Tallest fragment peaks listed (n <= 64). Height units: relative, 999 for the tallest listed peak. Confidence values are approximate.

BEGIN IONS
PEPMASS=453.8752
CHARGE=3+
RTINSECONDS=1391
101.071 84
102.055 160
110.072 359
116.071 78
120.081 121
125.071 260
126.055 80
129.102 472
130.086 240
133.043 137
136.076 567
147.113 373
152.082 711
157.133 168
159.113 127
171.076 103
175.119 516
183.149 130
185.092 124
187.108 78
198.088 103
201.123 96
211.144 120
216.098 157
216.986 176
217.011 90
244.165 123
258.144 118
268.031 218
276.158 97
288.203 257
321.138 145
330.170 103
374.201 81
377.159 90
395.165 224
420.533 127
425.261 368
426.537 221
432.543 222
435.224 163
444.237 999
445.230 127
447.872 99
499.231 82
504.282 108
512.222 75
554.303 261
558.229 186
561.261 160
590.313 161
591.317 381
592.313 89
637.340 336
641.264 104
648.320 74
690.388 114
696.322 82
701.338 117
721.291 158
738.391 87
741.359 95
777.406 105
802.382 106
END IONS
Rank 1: (ac)-HTNYTM(ox)EHIR, about even or (ac)-HTNYTM(ox)EHLR, about even
Assigned peaks under the best match: 102.055 [immonium E] | 110.072 [immonium H] | 136.076 [immonium Y] | 152.082 [a1] | 175.119 [y1] | 198.088 [b3²⁺] | 288.203 [y2] | 321.138 [b5-H2O²⁺] | 377.159 [b3-H2O] | 395.165 [b3] | 425.261 [y3] | 432.543 [precursor-CH4SO³⁺] | 447.872 [precursor-H2O³⁺] | 554.303 [y4] | 558.229 [b4] | 637.340 [y5-CH4SO] | 641.264 [b5-H2O] | 701.338 [y5] | 738.391 [y6-CH4SO] | 802.382 [y6]

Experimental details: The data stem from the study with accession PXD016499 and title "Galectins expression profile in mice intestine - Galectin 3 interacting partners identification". Organism of origin: Mus musculus. Digestion: trypsin. MS2 fragmentation method: HCD.